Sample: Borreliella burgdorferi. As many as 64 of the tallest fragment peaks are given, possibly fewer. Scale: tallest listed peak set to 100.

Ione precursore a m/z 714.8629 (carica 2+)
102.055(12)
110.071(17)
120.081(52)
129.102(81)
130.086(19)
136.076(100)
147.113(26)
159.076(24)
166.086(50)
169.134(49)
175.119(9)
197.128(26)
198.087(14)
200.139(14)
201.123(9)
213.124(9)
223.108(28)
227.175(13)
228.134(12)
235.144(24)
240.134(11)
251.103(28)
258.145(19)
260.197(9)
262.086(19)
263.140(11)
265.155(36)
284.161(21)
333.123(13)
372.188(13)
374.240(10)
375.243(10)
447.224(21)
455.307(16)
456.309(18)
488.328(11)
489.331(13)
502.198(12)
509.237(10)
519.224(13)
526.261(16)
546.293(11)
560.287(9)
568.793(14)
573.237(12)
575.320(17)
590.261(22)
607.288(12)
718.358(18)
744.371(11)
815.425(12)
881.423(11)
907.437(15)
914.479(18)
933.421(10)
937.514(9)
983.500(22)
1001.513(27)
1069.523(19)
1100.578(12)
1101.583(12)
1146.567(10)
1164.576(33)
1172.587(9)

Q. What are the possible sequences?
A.
1) TGVNM(ox)AKPVSYVF [99%]

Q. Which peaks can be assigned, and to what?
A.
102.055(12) n/a
110.071(17) n/a
120.081(52) imm(F)
129.102(81) n/a
130.086(19) n/a
136.076(100) imm(Y)
147.113(26) n/a
159.076(24) b2
166.086(50) y1
169.134(49) int PV-CO
175.119(9) n/a
197.128(26) int PV
198.087(14) n/a
200.139(14) int AK
201.123(9) n/a
213.124(9) n/a
223.108(28) int SY-CO
227.175(13) n/a
228.134(12) n/a
235.144(24) int YV-CO
240.134(11) b3-H2O
251.103(28) int SY
258.145(19) b3
260.197(9) n/a
262.086(19) int NM(ox)
263.140(11) int YV
265.155(36) y2
284.161(21) int PVS
333.123(13) int NM(ox)A
372.188(13) b4
374.240(10) n/a
375.243(10) n/a
447.224(21) int PVSY
455.307(16) n/a
456.309(18) n/a
488.328(11) n/a
489.331(13) n/a
502.198(12) b5-NH3
509.237(10) n/a
519.224(13) b5
526.261(16) b6-CH4SO
546.293(11) int PVSYV
560.287(9) n/a
568.793(14) n/a
573.237(12) b6-NH3
575.320(17) n/a
590.261(22) b6
607.288(12) n/a
718.358(18) b7
744.371(11) n/a
815.425(12) n/a
881.423(11) n/a
907.437(15) n/a
914.479(18) b9
933.421(10) n/a
937.514(9) b10-CH4SO
983.500(22) b10-H2O
1001.513(27) b10
1069.523(19) n/a
1100.578(12) b11-CH4SO
1101.583(12) b11-CH4SO M+1
1146.567(10) b11-H2O
1164.576(33) b11
1172.587(9) n/a

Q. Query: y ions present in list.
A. y1 and y2.

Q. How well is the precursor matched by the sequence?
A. The m/z should be 714.8632 in theory, so the error is -0.4 ppm.

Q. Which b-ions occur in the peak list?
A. b2, b3, b4, b5, b6, b7, b9, b10 and b11.